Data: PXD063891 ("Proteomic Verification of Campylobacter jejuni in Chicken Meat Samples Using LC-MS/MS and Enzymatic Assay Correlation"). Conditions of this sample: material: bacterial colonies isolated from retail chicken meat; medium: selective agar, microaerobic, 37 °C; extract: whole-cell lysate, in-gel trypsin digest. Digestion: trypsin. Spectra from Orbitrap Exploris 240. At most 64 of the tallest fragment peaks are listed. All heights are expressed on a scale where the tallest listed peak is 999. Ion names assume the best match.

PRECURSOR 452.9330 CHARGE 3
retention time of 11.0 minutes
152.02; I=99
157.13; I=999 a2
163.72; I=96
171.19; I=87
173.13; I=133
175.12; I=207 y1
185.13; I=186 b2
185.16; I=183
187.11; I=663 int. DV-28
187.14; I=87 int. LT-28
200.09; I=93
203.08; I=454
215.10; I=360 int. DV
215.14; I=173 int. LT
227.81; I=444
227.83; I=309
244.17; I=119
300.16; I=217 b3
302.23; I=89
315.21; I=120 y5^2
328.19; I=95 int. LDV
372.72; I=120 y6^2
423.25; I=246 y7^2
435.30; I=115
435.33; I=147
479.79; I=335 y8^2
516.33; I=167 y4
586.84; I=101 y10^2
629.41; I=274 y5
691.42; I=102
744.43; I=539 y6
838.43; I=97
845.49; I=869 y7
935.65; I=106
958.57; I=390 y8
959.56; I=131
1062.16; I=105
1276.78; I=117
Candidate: ALDVLTDLNKVR
Reliability: 99%
Modified residues: none; Formula: C59H105N17O19; Calculated monoisotopic mass: 1355.7773 Da; Precursor mass error: -0.1 ppm; Intensity explained: 67%; Backbone bonds with an ion: 8 of 11; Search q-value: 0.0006; Residues the ladder does not order: A1-L2, N9-V11